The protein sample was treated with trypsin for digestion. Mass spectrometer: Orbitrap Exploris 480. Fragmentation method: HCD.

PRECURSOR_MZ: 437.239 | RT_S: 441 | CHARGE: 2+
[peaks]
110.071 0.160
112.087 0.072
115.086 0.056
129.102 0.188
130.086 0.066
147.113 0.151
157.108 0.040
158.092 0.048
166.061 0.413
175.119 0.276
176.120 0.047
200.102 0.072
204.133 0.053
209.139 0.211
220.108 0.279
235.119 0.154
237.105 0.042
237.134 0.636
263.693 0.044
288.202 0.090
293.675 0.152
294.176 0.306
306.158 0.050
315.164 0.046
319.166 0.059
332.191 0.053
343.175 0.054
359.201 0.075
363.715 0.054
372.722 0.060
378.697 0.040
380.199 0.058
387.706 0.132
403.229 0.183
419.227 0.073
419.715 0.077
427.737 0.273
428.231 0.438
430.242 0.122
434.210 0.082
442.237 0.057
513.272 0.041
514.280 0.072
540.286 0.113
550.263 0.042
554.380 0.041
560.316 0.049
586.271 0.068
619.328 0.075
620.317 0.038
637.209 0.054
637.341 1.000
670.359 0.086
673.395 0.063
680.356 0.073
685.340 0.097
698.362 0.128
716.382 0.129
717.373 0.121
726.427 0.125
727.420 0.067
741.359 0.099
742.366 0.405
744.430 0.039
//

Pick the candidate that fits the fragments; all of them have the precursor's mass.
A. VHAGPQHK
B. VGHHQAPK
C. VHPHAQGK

It is C, VHPHAQGK.

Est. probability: 99%
Fragment annotation:
* 637.34 = y6
* 237.13 = b2
* 428.23 = precursor-H2O++
* 209.14 = a2
* 129.10 = y1-H2O
* 403.23 = y4
* 110.07 = Imm-H
* 147.11 = y1
* 387.71 = y7++
* 540.29 = y5
* 130.09 = y1-NH3
* 332.19 = y3
* 204.13 = y2
* 306.16 = int(PHA)
* 315.16 = y3-NH3
* 620.32 = y6-NH3